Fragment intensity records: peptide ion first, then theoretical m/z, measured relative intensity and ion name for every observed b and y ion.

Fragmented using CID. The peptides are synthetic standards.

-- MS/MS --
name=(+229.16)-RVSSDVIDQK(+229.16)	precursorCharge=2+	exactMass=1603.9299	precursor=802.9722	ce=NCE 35
# peak_mz | Intensity | ion
376.276 | 137 | y1
386.271 | 41 | b1
473.774 | 27 | y6 2+
485.340 | 27 | b2
504.334 | 753 | y2
517.290 | 14 | y7 2+
551.309 | 41 | b8 2+
572.372 | 55 | b3
615.338 | 41 | b9 2+
619.361 | 68 | y3
659.404 | 14 | b4
732.445 | 68 | y4
774.431 | 493 | b5
831.514 | 383 | y5
873.499 | 27 | b6
946.541 | 14 | y6
986.583 | 55 | b7
1033.573 | 14 | y7
1101.610 | 999 | b8
1120.605 | 27 | y8
1219.673 | 41 | y9
1229.669 | 68 | b9

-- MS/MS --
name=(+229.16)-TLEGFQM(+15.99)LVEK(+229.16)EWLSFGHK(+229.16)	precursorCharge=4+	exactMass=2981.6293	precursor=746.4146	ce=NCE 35
# peak_mz | Intensity | ion
257.171 | 105 | y2 2+
285.682 | 105 | y3 2+
359.216 | 53 | y4 2+
376.276 | 368 | y1
402.732 | 158 | y5 2+
444.302 | 105 | b2
459.274 | 53 | y6 2+
513.335 | 315 | y2
530.645 | 105 | y9 3+
552.314 | 210 | y7 2+
570.356 | 526 | y3
573.345 | 158 | b3
606.682 | 105 | y11 3+
616.835 | 210 | y8 2+
630.366 | 368 | b4
644.377 | 158 | y12 3+
693.388 | 105 | y13 3+
717.424 | 421 | y4
736.075 | 105 | y14 3+
777.434 | 158 | b5
795.464 | 210 | y9 2+
804.457 | 579 | y5
847.119 | 53 | y17 3+
859.985 | 526 | y10 2+
869.794 | 158 | b18 3+
875.994 | 158 | b11 2+
884.814 | 53 | y18 3+
905.493 | 158 | b6
909.519 | 368 | y11 2+
917.541 | 210 | y6
940.516 | 473 | b12 2+
966.061 | 105 | y12 2+
1033.555 | 263 | b13 2+
1039.579 | 999 | y13 2+
1052.528 | 158 | b7
1090.097 | 158 | b14 2+
1103.620 | 53 | y7
1133.613 | 210 | b15 2+
1165.612 | 53 | b8
1235.658 | 210 | b17 2+

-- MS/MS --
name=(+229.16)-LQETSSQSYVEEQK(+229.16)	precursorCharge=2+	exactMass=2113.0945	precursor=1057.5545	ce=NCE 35
# peak_mz | Intensity | ion
343.254 | 300 | b1
376.276 | 370 | y1
471.313 | 390 | b2
504.334 | 649 | y2
556.295 | 50 | y7 2+
600.355 | 919 | b3
633.377 | 899 | y3
663.841 | 40 | y9 2+
701.403 | 400 | b4
707.357 | 30 | y10 2+
762.419 | 999 | y4
788.435 | 500 | b5
861.488 | 759 | y5
875.467 | 460 | b6
886.431 | 40 | y13 2+
1003.526 | 739 | b7
1024.551 | 400 | y6
1090.558 | 400 | b8
1111.583 | 649 | y7
1239.642 | 220 | y8
1253.621 | 240 | b9
1326.674 | 529 | y9
1352.690 | 699 | b10
1413.706 | 509 | y10
1481.732 | 549 | b11
1514.754 | 509 | y11
1610.775 | 330 | b12
1643.796 | 270 | y12
1738.833 | 270 | b13
1771.855 | 120 | y13

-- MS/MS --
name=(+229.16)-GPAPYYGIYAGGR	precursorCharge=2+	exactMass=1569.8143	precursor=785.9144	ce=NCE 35
# peak_mz | Intensity | ion
287.192 | 200 | b1
289.162 | 60 | y3
360.199 | 80 | y4
384.244 | 170 | b2
455.282 | 400 | b3
510.251 | 20 | y9 2+
523.262 | 160 | y5
552.334 | 50 | b4
558.777 | 120 | y10 2+
594.296 | 80 | y11 2+
636.346 | 110 | y6
642.822 | 90 | y12 2+
693.368 | 240 | y7
715.398 | 350 | b5
856.431 | 210 | y8
878.461 | 230 | b6
935.482 | 549 | b7
1019.495 | 130 | y9
1048.567 | 519 | b8
1116.547 | 999 | y10
1187.584 | 140 | y11
1211.630 | 290 | b9
1282.667 | 230 | b10
1284.637 | 579 | y12
1339.688 | 60 | b11
1396.710 | 190 | b12

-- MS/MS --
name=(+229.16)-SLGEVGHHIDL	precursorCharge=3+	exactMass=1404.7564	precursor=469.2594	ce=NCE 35
# peak_mz | Intensity | ion
247.129 | 182 | y2
317.202 | 23 | b1
346.180 | 68 | y6 2+
360.213 | 23 | y3
395.714 | 318 | y7 2+
430.286 | 91 | b2
455.253 | 272 | b7 2+
460.235 | 91 | y8 2+
487.308 | 68 | b3
488.746 | 23 | y9 2+
497.272 | 23 | y4
523.783 | 590 | b8 2+
580.325 | 704 | b9 2+
616.350 | 454 | b4
634.331 | 45 | y5
637.838 | 999 | b10 2+
691.352 | 159 | y6
715.419 | 45 | b5

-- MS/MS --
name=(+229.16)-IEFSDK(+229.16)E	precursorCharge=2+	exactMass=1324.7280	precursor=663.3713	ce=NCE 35
# peak_mz | Intensity | ion
343.254 | 160 | b1
472.297 | 290 | b2
492.248 | 10 | y6 2+
505.318 | 999 | y2
589.845 | 130 | b6 2+
619.365 | 160 | b3
620.345 | 100 | y3
706.397 | 50 | b4
707.377 | 160 | y4
821.424 | 999 | b5
854.446 | 310 | y5
983.488 | 310 | y6

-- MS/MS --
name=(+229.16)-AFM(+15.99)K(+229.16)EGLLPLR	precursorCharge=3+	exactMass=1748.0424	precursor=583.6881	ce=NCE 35
# peak_mz | Intensity | ion
541.309 | 333 | b5 2+
668.445 | 333 | y6
682.904 | 999 | b8 2+
787.973 | 999 | b10 2+
797.488 | 666 | y7

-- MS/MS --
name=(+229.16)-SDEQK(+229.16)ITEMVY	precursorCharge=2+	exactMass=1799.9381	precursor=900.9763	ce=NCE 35
# peak_mz | Intensity | ion
317.202 | 10 | b1
432.229 | 70 | b2
523.798 | 70 | b5 2+
561.272 | 30 | b3
580.340 | 70 | b6 2+
630.864 | 80 | b7 2+
689.330 | 20 | b4
695.385 | 519 | b8 2+
755.364 | 10 | y6
760.905 | 799 | b9 2+
810.439 | 999 | b10 2+
1046.588 | 20 | b5
1159.672 | 20 | b6
1240.681 | 20 | y8
1369.724 | 40 | y9
1389.763 | 10 | b8

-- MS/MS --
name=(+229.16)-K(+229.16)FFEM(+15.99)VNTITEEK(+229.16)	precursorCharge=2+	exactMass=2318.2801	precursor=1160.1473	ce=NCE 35
# peak_mz | Intensity | ion
376.276 | 470 | y1
505.318 | 490 | y2
532.295 | 40 | y7 2+
581.829 | 50 | y8 2+
587.428 | 859 | b1
628.859 | 30 | b6 2+
634.361 | 310 | y3
655.347 | 40 | y9 2+
685.881 | 20 | b7 2+
734.497 | 330 | b2
735.409 | 869 | y4
736.405 | 210 | b8 2+
792.947 | 70 | b9 2+
793.403 | 90 | y11 2+
843.470 | 140 | b10 2+
848.493 | 360 | y5
866.937 | 130 | y12 2+
881.565 | 300 | b3
907.992 | 90 | b11 2+
949.540 | 350 | y6
972.513 | 130 | b12 2+
1010.608 | 999 | b4
1063.583 | 549 | y7
1162.652 | 20 | y8
1256.711 | 280 | b6
1309.687 | 340 | y9
1370.754 | 110 | b7
1438.730 | 150 | y10
1471.802 | 120 | b8
1584.886 | 270 | b9
1585.798 | 200 | y11
1685.934 | 60 | b10
1732.866 | 350 | y12
1814.976 | 180 | b11
1944.019 | 280 | b12

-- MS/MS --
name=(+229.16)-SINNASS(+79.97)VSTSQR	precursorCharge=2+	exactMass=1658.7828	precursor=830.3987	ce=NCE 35
# peak_mz | Intensity | ion
303.178 | 140 | y2
317.202 | 260 | b1
339.182 | 30 | y6 2+
390.210 | 210 | y3
430.286 | 370 | b2
466.198 | 30 | y8 2+
491.257 | 280 | y4
501.716 | 90 | y9 2+
544.329 | 390 | b3
578.289 | 999 | y5
615.759 | 80 | y11 2+
658.372 | 310 | b4
672.301 | 110 | y12 2+
677.358 | 989 | y6
729.409 | 559 | b5
816.441 | 230 | b6
844.356 | 90 | y7
931.388 | 100 | y8
983.440 | 100 | b7
1002.425 | 130 | y9
1082.508 | 70 | b8
1116.468 | 100 | y10
1169.540 | 60 | b9
1230.511 | 90 | y11
1270.588 | 20 | b10
1343.595 | 80 | y12
1357.620 | 30 | b11
1485.678 | 120 | b12